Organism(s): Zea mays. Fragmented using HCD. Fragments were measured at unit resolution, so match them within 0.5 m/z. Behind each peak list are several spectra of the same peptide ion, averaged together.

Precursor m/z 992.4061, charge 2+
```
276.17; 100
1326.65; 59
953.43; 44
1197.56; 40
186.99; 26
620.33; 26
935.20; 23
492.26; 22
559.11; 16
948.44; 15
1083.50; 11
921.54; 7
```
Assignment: GEAGDEVEDEGEFGATDTR
Confidence in the match: 90%
Modifications: none
Monoisotopic mass: 1982.7977 Da
Share of listed intensity explained: 86%
Backbone bonds with an ion: 8 of 18
Residues the ladder does not order: G1-E2, A3-E6, D9-E10, G11-F13, G14-A15, T16-D17, T18-R19
Identified fragments: 186.99: b2; 276.17: y2; 492.26: y4; 559.11: b6; 620.33: y6; 953.43: y9; 1197.56: y11; 1326.65: y12